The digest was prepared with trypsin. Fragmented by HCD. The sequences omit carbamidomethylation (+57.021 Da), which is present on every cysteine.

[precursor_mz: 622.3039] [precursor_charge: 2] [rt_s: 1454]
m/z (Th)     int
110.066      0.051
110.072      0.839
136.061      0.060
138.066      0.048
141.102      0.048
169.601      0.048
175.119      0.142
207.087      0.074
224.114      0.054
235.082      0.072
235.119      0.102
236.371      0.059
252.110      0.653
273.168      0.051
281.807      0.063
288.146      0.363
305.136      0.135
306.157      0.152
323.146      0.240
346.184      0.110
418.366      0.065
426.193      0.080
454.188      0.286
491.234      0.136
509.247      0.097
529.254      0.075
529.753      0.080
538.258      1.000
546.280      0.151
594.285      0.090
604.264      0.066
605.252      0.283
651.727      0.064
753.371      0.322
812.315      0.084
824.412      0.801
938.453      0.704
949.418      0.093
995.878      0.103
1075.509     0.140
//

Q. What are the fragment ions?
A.
| m/z | ion |
|---|---|
| 110.072 | imm H |
| 141.102 | a2+ |
| 175.119 | y1+ |
| 224.114 | int(HN-CO) |
| 235.119 | int(PH) |
| 252.110 | int(HN) |
| 288.146 | b3-H2O+ |
| 306.157 | b3+ |
| 323.146 | int(HNA) |
| 346.184 | y3+ |
| 454.188 | int(HNAM) |
| 491.234 | b5+ |
| 509.247 | y4+ |
| 538.258 | y9++ |
| 604.264 | b6-H2O+ |
| 605.252 | b6-NH3+ |
| 753.371 | y6+ |
| 824.412 | y7+ |
| 938.453 | y8+ |
| 1075.509 | y9+ |

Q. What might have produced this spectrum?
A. APHNAMLYGNR (very high)

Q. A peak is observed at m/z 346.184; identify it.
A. The signal at m/z 346.184 is annotated y3+: the last 3 residues (GNR), charge 1+.